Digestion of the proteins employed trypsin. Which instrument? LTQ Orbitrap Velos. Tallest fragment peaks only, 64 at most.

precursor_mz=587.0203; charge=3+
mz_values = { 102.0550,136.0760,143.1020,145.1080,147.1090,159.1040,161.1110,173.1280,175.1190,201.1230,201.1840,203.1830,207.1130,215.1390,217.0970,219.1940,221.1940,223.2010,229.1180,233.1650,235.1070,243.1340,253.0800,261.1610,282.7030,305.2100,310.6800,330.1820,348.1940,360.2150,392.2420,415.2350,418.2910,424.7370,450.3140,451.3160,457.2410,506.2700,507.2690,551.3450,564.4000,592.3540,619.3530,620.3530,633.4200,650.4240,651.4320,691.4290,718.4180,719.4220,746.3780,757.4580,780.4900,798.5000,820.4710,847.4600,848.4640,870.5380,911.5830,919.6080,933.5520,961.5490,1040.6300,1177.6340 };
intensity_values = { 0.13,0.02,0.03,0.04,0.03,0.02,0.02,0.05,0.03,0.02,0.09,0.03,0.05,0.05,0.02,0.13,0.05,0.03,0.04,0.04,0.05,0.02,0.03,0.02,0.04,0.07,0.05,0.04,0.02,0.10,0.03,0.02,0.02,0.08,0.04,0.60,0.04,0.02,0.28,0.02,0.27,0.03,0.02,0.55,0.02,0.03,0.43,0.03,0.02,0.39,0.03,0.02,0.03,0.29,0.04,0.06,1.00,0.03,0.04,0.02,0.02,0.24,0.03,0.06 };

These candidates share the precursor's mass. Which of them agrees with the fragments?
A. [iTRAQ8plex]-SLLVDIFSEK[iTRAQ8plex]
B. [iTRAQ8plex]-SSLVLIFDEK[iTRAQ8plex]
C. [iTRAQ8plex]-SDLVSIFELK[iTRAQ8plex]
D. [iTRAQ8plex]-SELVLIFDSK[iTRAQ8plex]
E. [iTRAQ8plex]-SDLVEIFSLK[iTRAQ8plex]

E, peptide [iTRAQ8plex]-SDLVEIFSLK[iTRAQ8plex].

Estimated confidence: 99%
Annotated peaks: 102.0550 = E immonium; 173.1280 = int SL-CO; 201.1230 = int SL; 207.1130 = int FS-CO; 215.1390 = int EI-CO; 217.0970 = int FS-H2O; 229.1180 = int DL; 233.1650 = int IF-CO; 235.1070 = int FS; 243.1340 = int EI; 261.1610 = int IF; 282.7030 = y2^2; 305.2100 = cleaved tag; 392.2420 = b1; 451.3160 = y1; 507.2690 = b2; 564.4000 = y2; 592.3540 = a3; 620.3530 = b3; 633.4200 = y3-H2O; 651.4320 = y3; 691.4290 = a4; 719.4220 = b4; 780.4900 = y4-H2O; 798.5000 = y4; 820.4710 = a5; 848.4640 = b5; 911.5830 = y5; 933.5520 = a6; 961.5490 = b6; 1040.6300 = y6; 1177.6340 = b8-H2O